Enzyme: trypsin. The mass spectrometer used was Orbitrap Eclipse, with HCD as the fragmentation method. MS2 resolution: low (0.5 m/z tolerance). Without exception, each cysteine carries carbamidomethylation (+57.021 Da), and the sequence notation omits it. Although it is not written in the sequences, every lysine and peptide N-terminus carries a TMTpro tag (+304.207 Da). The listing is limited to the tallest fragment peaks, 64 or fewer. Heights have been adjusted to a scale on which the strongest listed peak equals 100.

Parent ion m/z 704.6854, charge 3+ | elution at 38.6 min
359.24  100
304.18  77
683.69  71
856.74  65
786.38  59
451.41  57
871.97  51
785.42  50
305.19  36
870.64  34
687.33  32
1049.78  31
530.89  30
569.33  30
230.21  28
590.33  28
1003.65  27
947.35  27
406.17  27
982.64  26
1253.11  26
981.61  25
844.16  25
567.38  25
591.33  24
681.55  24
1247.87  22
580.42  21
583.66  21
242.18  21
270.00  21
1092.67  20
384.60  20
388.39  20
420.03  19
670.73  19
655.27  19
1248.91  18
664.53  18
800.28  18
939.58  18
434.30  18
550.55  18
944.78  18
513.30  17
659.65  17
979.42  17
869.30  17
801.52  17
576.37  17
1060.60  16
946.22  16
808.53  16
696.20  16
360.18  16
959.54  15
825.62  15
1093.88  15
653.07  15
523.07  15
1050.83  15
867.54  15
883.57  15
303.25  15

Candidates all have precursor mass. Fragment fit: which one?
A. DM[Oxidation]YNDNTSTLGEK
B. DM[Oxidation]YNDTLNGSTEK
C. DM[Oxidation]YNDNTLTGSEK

Result: B, DM[Oxidation]YNDTLNGSTEK. Compare the matched b and y ions: 6 for A, 11 for B and 7 for C.

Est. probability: 99%
Fragment annotation: y1 (451.41); b6²⁺ (530.89); b2 (567.38); y3 (681.55); y2 (580.42); y6 (939.58); y1-NH3 (434.30); b6 (1060.60); y5-NH3 (808.53); b5 (959.54); y5 (825.62)